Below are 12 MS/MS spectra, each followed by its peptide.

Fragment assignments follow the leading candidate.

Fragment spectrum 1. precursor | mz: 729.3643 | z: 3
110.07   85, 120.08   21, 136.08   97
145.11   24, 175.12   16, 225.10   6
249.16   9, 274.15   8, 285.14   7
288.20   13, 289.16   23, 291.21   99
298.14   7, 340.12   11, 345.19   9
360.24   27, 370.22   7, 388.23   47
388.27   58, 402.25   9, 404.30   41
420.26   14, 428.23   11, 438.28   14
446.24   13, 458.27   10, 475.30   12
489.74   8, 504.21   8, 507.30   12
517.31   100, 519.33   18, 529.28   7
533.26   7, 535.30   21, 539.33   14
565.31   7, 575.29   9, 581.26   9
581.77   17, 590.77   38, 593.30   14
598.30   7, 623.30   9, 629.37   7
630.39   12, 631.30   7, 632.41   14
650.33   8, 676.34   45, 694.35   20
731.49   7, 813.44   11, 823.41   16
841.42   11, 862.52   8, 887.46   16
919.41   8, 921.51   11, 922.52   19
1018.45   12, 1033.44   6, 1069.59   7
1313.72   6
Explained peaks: 291.21 (y1) | 404.30 (y2) | 519.33 (y3) | 632.41 (y4) | 862.52 (y6) | 919.41 (b7) | 1033.44 (b8) | 581.26 (b9^2) | 623.30 (b5-18) | 110.07 (Imm-H) | 136.08 (Imm-Y) | 145.11 (tag ion)
Potential peptides:
1) [+144.1021]-HNSGTYN[+0.9840]NQYMVLDLK[+144.1021]	85%
2) [+144.1021]-HNSGTYNN[+0.9840]QYMVLDLK[+144.1021]	10%
The doubt is over which residue is modified.
PTMs: an iTRAQ 4-plex tag on the N-terminus, deamidation on N7 and an iTRAQ 4-plex tag on K16
Backbone bonds with an ion: 8 of 15
Organism: Mus musculus
Order taken from the database: H1-N7, M11-V12

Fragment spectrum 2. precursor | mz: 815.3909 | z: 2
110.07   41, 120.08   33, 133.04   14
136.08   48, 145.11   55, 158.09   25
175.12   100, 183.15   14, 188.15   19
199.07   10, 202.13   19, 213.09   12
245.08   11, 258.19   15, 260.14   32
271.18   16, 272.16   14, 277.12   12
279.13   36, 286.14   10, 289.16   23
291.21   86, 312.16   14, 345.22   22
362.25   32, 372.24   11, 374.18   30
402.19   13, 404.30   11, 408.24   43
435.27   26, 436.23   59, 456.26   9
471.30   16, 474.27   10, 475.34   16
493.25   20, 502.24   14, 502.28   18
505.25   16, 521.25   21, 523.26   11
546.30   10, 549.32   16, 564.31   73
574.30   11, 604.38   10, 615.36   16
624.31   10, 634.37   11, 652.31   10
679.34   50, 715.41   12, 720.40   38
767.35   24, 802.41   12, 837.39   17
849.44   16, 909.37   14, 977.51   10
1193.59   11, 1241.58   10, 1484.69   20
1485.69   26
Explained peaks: 175.12 (y1) | 345.22 (y3) | 474.27 (y4) | 720.40 (y6) | 1241.58 (y11) | 260.14 (b1) | 502.24 (b4) | 909.37 (b7) | 158.09 (y1-17) | 271.18 (y2-17) | 456.26 (y4-18) | 286.14 (internal VEG) | 120.08 (Imm-F) | 136.08 (Imm-Y) | 145.11 (tag ion)
Potential peptides:
1) [+144.1021]-DQGGYEDFVEGLR with an M+1 precursor	99%
PTMs: an iTRAQ 4-plex tag on the N-terminus
Backbone bonds with an ion: 7 of 12
Organism: Mus musculus
Order taken from the database: Y5-D7, F8-V9, G11-L12

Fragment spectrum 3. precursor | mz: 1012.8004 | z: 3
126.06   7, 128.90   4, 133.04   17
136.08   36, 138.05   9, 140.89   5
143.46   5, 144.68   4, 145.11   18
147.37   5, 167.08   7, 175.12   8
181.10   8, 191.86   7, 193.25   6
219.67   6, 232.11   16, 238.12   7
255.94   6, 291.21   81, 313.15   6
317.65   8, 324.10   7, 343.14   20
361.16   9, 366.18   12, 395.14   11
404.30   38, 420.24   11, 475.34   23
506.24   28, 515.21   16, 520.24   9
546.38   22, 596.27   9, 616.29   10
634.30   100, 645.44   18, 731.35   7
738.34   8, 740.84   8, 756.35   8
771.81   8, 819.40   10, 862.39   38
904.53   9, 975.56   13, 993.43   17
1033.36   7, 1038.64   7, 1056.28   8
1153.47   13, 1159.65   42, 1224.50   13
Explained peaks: 291.21 (y1) | 404.30 (y2) | 475.34 (y3) | 546.38 (y4) | 645.44 (y5) | 904.53 (y8) | 975.56 (y9) | 1159.65 (y11) | 506.24 (b3) | 634.30 (b4) | 731.35 (b5) | 862.39 (b6) | 993.43 (b7) | 1153.47 (b8) | 1224.50 (b9) | 616.29 (b4-18) | 313.15 (internal PSAG) | 324.10 (internal YC[+57.0215]) | 343.14 (internal C[+57.0215]VT-18) | 361.16 (internal C[+57.0215]VT) | 395.14 (internal C[+57.0215]AY) | 515.21 (internal PSAGSD) | 133.04 (Imm-C(cam)) | 136.08 (Imm-Y) | 145.11 (tag ion)
Potential peptides:
1) [+144.1021]-MTEQPMMC[+57.0215]AYC[+57.0215]VTEPSAGSDVAAIK[+144.1021] with an M+1 precursor	99%
PTMs: an iTRAQ 4-plex tag on the N-terminus, carbamidomethylation on C8, carbamidomethylation on C11 and an iTRAQ 4-plex tag on K25
Backbone bonds with an ion: 15 of 24
Organism: Mus musculus
Order taken from the database: M1-E3, Y10-E14, P15-S16, G18-D20

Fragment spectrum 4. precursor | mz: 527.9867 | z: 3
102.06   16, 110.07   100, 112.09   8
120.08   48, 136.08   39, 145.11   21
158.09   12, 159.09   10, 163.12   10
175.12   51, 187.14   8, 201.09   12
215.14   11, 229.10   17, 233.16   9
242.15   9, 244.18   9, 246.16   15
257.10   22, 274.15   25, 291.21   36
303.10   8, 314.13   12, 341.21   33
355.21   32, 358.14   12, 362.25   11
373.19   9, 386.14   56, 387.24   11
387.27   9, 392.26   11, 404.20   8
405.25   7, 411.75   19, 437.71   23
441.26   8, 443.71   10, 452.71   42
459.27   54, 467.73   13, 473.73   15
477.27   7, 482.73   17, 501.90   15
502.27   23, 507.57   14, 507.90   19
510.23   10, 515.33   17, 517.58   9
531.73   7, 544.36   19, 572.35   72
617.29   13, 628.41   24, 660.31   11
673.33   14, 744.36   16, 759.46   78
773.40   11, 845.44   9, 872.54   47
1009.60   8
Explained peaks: 175.12 (y1) | 387.27 (y3) | 515.33 (y4) | 628.41 (y5) | 759.46 (y6) | 872.54 (y7) | 1009.60 (y8) | 244.18 (b1) | 459.27 (b3) | 572.35 (b4) | 355.21 (b5^2) | 411.75 (b6^2) | 477.27 (b7^2) | 158.09 (y1-17) | 441.26 (b3-18) | 544.36 (a4) | 242.15 (internal LQ) | 373.19 (internal MLQ) | 110.07 (Imm-H) | 112.09 (Imm-R-17) | 145.11 (tag ion)
Potential peptides:
1) [+144.1021]-VTNLHLMLQLVR with an M+1 precursor	99%
PTMs: an iTRAQ 4-plex tag on the N-terminus
Backbone bonds with an ion: 9 of 11
Organism: Mus musculus
Order taken from the database: T2-N3, L10-V11

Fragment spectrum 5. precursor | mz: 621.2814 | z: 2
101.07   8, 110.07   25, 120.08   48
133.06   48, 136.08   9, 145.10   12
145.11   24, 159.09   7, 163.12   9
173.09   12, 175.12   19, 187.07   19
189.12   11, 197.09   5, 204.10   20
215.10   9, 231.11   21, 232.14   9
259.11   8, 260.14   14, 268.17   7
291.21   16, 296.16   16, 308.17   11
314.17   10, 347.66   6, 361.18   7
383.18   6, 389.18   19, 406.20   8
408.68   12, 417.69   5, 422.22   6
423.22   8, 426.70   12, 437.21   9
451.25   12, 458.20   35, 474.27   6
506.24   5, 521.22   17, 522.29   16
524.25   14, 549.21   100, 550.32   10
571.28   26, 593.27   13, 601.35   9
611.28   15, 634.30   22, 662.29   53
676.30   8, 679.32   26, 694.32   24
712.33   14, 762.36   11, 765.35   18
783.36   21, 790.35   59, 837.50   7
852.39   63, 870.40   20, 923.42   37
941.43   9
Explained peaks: 133.06 (y1) | 204.10 (y2) | 260.14 (b1) | 389.18 (b2) | 549.21 (b3) | 662.29 (b4) | 790.35 (b5) | 187.07 (y2-17) | 232.14 (a1) | 361.18 (a2) | 521.22 (a3) | 634.30 (a4) | 762.36 (a5) | 101.07 (Imm-Q) | 120.08 (Imm-F) | 145.11 (tag ion)
Potential peptides:
1) [+144.1021]-DEC[+57.0215]LQFTAN	99%
PTMs: an iTRAQ 4-plex tag on the N-terminus and carbamidomethylation on C3
Backbone bonds with an ion: 7 of 8
Organism: Mus musculus
Order taken from the database: F6-T7

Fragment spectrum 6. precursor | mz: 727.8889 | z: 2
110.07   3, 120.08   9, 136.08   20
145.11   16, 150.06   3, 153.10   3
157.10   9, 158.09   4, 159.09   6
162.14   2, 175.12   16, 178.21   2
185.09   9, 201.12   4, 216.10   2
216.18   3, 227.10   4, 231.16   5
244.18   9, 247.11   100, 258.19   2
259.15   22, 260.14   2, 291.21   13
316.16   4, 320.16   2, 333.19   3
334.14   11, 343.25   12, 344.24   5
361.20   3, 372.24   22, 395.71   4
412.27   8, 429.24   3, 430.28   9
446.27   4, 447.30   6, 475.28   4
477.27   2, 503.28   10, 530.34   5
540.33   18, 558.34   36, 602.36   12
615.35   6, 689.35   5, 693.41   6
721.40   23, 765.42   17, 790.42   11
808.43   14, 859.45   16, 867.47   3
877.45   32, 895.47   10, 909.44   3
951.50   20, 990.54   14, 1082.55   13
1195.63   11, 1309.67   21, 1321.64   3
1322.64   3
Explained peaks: 175.12 (y1) | 333.19 (y3) | 446.27 (y4) | 602.36 (y6) | 765.42 (y7) | 951.50 (y8) | 1082.55 (y9) | 1195.63 (y10) | 259.15 (b1) | 372.24 (b2) | 503.28 (b3) | 689.35 (b4) | 909.44 (b6) | 158.09 (y1-17) | 316.16 (y3-17) | 429.24 (y4-17) | 231.16 (a1) | 344.24 (a2) | 475.28 (a3) | 320.16 (internal YGV) | 136.08 (Imm-Y) | 159.09 (Imm-W) | 145.11 (tag ion)
Potential peptides:
1) [+144.1021]-NLMWYGVLGTR with an M+1 precursor	99%
PTMs: an iTRAQ 4-plex tag on the N-terminus
Backbone bonds with an ion: 9 of 10
Organism: Mus musculus
Order taken from the database: G9-T10

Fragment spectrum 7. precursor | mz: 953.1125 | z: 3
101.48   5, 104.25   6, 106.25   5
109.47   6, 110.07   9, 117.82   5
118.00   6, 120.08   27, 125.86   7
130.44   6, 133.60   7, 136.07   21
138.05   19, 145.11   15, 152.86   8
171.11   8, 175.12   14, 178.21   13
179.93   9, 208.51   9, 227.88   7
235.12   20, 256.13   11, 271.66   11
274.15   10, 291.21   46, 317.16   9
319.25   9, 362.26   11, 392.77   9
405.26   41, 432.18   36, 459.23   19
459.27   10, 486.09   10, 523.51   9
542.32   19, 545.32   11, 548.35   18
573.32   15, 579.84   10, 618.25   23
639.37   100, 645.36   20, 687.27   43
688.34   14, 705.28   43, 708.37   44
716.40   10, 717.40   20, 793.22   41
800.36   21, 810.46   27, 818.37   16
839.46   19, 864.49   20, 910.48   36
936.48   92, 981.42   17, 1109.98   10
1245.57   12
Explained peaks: 291.21 (y1) | 405.26 (y2) | 542.32 (y3) | 271.66 (y3^2) | 639.37 (y4) | 317.16 (b2) | 432.18 (b3) | 618.25 (b5) | 705.28 (b6) | 818.37 (b7) | 981.42 (b8) | 687.27 (b6-18) | 800.36 (b7-18) | 235.12 (internal PH) | 256.13 (internal GPT) | 110.07 (Imm-H) | 120.08 (Imm-F) | 136.07 (Imm-Y) | 145.11 (tag ion)
Potential peptides:
1) [+144.1021]-GDDGESIYGPTFEDENFSIPHNK[+144.1021] with an M+1 precursor	90%
PTMs: an iTRAQ 4-plex tag on the N-terminus and an iTRAQ 4-plex tag on K23
Backbone bonds with an ion: 10 of 22
Organism: Mus musculus
Order taken from the database: G1-D2, G4-E5, G9-I19

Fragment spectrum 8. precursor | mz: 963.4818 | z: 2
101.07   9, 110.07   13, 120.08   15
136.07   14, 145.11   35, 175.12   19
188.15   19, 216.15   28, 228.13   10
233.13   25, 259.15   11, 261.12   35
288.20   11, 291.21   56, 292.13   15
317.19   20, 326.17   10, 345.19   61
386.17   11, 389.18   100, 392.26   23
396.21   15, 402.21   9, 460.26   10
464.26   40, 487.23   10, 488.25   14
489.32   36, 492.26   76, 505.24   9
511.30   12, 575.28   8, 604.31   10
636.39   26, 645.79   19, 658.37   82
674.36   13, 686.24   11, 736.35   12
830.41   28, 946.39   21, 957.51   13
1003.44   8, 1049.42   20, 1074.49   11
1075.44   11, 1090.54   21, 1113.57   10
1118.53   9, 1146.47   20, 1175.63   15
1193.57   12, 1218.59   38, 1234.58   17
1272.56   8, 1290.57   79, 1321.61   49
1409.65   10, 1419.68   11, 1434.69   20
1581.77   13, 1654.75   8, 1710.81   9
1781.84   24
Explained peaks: 291.21 (y1) | 392.26 (y2) | 489.32 (y3) | 636.39 (y4) | 830.41 (y6) | 1234.58 (y9) | 1321.61 (y10) | 1434.69 (y11) | 1581.77 (y12) | 1710.81 (y13) | 216.15 (b1) | 345.19 (b2) | 492.26 (b3) | 1290.57 (b10) | 674.36 (b5-18) | 1272.56 (b10-18) | 188.15 (a1) | 317.19 (a2) | 464.26 (a3) | 101.07 (Imm-Q) | 120.08 (Imm-F) | 145.11 (tag ion)
Potential peptides:
1) [+144.1021]-AEFLSFQEGDFPTK[+144.1021] with a sodium ion in place of a proton (+21.982 Da); the site is not settled	90%
Organism: Mus musculus

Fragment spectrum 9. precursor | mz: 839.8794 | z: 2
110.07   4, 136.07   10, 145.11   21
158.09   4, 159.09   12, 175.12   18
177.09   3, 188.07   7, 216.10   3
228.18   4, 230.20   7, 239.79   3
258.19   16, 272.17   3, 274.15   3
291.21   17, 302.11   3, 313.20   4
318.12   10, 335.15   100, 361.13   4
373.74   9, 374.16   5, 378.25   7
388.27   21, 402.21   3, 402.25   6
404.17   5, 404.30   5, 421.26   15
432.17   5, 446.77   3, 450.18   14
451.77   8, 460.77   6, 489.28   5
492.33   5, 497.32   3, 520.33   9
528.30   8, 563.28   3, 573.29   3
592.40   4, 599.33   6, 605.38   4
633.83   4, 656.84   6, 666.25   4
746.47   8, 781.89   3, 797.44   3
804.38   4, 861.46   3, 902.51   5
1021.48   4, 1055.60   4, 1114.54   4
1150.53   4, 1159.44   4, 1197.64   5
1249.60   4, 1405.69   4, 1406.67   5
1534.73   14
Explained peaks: 175.12 (y1) | 335.15 (y2) | 450.18 (y3) | 666.25 (y5) | 1159.44 (y9) | 258.19 (b1) | 421.26 (b2) | 520.33 (b3) | 797.44 (b5) | 158.09 (y1-17) | 318.12 (y2-17) | 432.17 (y3-18) | 230.20 (a1) | 492.33 (a3) | 216.10 (internal NT) | 136.07 (Imm-Y) | 145.11 (tag ion)
Potential peptides:
1) [+144.1021]-LYVYNTDTDN[+0.9840]C[+57.0215]R	99%
PTMs: an iTRAQ 4-plex tag on the N-terminus, deamidation on N10 and carbamidomethylation on C11
Backbone bonds with an ion: 8 of 11
Organism: Mus musculus
Order taken from the database: Y4-N5, T6-D7, T8-D9

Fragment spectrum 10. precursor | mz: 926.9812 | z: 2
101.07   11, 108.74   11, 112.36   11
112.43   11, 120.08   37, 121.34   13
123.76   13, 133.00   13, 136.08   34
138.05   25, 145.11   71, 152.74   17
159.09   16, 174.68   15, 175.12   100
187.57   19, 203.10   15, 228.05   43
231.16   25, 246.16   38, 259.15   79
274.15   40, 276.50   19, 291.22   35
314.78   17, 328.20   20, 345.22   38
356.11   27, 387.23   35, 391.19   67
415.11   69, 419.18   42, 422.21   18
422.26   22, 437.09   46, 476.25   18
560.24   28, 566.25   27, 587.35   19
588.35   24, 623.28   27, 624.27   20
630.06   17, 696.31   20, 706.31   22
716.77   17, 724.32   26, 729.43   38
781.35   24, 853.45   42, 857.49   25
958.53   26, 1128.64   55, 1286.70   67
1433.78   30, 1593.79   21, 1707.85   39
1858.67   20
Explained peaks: 175.12 (y1) | 246.16 (y2) | 345.22 (y3) | 729.43 (y7) | 857.49 (y8) | 958.53 (y9) | 1128.64 (y11) | 1286.70 (y13) | 1433.78 (y14) | 1593.79 (y15) | 259.15 (b1) | 419.18 (b2) | 566.25 (b3) | 623.28 (b4) | 724.32 (b5) | 781.35 (b6) | 328.20 (y3-17) | 706.31 (b5-18) | 231.16 (a1) | 391.19 (a2) | 101.07 (Imm-Q) | 120.08 (Imm-F) | 145.11 (tag ion)
Potential peptides:
1) [+144.1021]-NC[+57.0215]FGTGLTQALAEVAR with an M+1 precursor	99%
PTMs: an iTRAQ 4-plex tag on the N-terminus and carbamidomethylation on C2
Backbone bonds with an ion: 12 of 15
Organism: Mus musculus
Order taken from the database: A10-E13

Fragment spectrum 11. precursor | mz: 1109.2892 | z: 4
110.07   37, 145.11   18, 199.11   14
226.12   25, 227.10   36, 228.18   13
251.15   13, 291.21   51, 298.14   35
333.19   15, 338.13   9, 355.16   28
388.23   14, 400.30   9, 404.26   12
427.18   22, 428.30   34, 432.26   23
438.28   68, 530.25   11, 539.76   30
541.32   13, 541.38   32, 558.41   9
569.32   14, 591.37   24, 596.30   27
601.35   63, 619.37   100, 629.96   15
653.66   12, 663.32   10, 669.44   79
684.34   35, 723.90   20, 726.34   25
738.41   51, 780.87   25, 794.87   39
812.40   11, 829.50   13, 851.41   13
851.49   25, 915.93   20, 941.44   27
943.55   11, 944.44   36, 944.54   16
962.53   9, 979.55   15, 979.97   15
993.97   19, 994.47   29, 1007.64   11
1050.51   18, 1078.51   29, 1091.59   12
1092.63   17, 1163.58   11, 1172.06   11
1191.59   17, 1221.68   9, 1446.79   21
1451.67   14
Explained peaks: 291.21 (y1) | 438.28 (y2) | 601.35 (y3) | 738.41 (y4) | 851.49 (y5) | 979.55 (y6) | 1092.63 (y7) | 1221.68 (y8) | 1446.79 (y10) | 723.90 (y10^2) | 333.19 (b2) | 432.26 (b3) | 569.32 (b4) | 684.34 (b5) | 812.40 (b6) | 941.44 (b7) | 1078.51 (b8) | 539.76 (b8^2) | 1191.59 (b9) | 596.30 (b9^2) | 1451.67 (b11) | 726.34 (b11^2) | 794.87 (b12^2) | 530.25 (b12^3) | 851.41 (b13^2) | 915.93 (b14^2) | 944.44 (b15^2) | 629.96 (b15^3) | 993.97 (b16^2) | 1050.51 (b17^2) | 1172.06 (b19^2) | 962.53 (y6-17) | 404.26 (a3) | 541.32 (a4) | 199.11 (internal PE-28) | 226.12 (internal QP) | 227.10 (internal PE) | 251.15 (internal HI) | 298.14 (internal PEA) | 355.16 (internal QPE) | 427.18 (internal PEAE) | 110.07 (Imm-H) | 145.11 (tag ion) | 994.47 (b16^2 13C)
Potential peptides:
1) [+144.1021]-STVHDQEHIMEHLEGVIDQPEAEMSPQELQLHYFK[+144.1021] with an M+1 precursor	98%
PTMs: an iTRAQ 4-plex tag on the N-terminus and an iTRAQ 4-plex tag on K35
Backbone bonds with an ion: 25 of 34
Organism: Mus musculus
Order taken from the database: S1-T2, M10-E11, D18-Q19, P20-S25, P26-Q27

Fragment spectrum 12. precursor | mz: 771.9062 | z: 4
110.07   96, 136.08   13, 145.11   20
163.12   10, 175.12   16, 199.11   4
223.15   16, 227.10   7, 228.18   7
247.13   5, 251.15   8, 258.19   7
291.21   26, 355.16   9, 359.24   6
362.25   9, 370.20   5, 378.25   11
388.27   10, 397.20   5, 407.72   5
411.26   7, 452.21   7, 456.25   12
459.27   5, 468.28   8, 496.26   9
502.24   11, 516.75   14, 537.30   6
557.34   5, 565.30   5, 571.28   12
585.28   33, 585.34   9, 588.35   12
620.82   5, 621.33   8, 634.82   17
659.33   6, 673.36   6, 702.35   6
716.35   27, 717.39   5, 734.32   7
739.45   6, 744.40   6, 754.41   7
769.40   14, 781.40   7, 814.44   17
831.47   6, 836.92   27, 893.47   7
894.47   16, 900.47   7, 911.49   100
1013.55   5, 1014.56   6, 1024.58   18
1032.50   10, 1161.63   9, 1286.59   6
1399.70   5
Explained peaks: 175.12 (y1) | 588.35 (y5) | 717.39 (y6) | 814.44 (y7) | 407.72 (y7^2) | 911.49 (y8) | 456.25 (y8^2) | 1024.58 (y9) | 1161.63 (y10) | 1032.50 (b7) | 516.75 (b7^2) | 585.28 (b8^2) | 634.82 (b9^2) | 716.35 (b10^2) | 836.92 (b12^2) | 893.47 (b13^2) | 894.47 (y8-17) | 199.11 (internal PE-28) | 223.15 (internal LH-28) | 227.10 (internal PE) | 251.15 (internal LH) | 355.16 (internal PEQ) | 452.21 (internal PPEQ) | 565.30 (internal PPEQL) | 110.07 (Imm-H) | 136.08 (Imm-Y) | 145.11 (tag ion)
Potential peptides:
1) [+144.1021]-GC[+57.0215]GPEK[+144.1021]DHVYLQLHHLPPEQLATR with an M+1 precursor	99%
PTMs: an iTRAQ 4-plex tag on the N-terminus, carbamidomethylation on C2 and an iTRAQ 4-plex tag on K6
Backbone bonds with an ion: 13 of 23
Organism: Mus musculus
Order taken from the database: G1-D7, L11-Q12, Q20-T23

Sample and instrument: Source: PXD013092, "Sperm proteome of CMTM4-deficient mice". The sample analysed here came from Mus musculus. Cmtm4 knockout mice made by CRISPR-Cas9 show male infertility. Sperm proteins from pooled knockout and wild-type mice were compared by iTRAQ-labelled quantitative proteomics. Sample details: material: sperm; itraq mix: Cmtm4 knockout and wild type. Protein cleavage by trypsin. The spectra were recorded on Q Exactive.